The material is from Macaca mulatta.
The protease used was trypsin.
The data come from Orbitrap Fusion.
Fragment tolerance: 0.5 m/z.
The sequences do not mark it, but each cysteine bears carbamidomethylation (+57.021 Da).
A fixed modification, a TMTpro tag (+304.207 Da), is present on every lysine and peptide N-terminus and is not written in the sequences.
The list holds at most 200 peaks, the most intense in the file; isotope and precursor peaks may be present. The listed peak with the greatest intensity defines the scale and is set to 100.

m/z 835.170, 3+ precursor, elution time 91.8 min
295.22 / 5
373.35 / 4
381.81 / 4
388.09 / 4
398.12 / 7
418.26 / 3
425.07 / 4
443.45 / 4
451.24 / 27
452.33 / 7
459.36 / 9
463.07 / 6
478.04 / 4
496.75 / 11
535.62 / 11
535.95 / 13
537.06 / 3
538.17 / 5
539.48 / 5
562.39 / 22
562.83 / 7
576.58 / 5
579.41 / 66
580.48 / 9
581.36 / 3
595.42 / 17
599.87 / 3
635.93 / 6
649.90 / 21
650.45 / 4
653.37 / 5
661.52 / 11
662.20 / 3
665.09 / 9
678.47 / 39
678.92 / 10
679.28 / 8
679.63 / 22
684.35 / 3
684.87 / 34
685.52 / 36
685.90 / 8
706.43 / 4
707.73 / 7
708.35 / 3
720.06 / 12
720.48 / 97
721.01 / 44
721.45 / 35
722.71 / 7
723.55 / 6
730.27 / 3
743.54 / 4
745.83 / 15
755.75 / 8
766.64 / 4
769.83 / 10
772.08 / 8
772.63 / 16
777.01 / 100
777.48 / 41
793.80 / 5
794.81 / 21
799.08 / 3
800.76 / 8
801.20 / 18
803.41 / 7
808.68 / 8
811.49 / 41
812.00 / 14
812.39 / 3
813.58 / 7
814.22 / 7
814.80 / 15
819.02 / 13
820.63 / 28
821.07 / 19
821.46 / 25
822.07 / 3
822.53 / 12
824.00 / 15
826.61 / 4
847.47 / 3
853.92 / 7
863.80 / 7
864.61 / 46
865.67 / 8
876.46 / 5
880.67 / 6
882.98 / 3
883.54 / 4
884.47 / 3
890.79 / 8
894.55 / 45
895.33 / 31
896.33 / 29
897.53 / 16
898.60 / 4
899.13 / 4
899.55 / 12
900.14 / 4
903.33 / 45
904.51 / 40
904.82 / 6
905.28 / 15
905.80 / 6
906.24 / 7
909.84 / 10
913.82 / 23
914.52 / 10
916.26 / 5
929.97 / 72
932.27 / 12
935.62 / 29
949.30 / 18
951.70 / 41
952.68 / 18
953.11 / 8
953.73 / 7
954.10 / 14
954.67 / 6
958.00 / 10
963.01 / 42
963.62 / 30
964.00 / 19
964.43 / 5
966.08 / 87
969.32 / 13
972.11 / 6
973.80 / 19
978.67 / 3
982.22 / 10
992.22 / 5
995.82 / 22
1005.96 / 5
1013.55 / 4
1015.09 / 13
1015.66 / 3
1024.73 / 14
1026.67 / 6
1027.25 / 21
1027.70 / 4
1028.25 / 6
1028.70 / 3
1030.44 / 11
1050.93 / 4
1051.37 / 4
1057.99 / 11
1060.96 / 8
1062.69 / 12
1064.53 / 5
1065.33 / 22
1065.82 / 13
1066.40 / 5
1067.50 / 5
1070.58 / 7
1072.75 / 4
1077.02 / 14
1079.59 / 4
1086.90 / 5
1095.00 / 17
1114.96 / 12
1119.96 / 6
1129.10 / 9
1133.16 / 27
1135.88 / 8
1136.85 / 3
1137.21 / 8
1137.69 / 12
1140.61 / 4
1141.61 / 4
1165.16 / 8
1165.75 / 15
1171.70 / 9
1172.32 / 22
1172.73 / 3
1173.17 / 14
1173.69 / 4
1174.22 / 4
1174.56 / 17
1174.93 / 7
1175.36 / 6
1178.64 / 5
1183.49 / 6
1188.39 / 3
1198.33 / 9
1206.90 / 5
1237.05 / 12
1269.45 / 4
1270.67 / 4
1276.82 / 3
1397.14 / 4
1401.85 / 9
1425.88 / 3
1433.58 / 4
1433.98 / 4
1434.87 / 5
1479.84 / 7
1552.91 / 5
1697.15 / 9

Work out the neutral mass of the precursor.
2502.488 Da. Working: subtract the proton mass 1.00728 from the m/z, then multiply by 3.

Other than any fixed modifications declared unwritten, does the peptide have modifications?
No, none to report.

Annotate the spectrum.
y1 (451.24); y1 13C (452.33); b4^2 (535.95); y2-17 (562.39); y2 (579.41); y2 13C (580.48); y3-17 or y12^3 (661.52); y3 (678.47); b7^2 (684.87); b8^2 (720.48); b9^2 (777.01); b10-18^2 (811.49); b10^2 (820.63); y4 (864.61); y4 13C (865.67); b11^2 (913.82); y5 (951.70); y5 13C (952.68); b12-18^2 (954.10); b12^2 (963.01); b13^2 (1027.25); b4 (1070.58); y10 (1433.98); b9 (1552.91)

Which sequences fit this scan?
1. AFKDQVAALSWVQK (99%)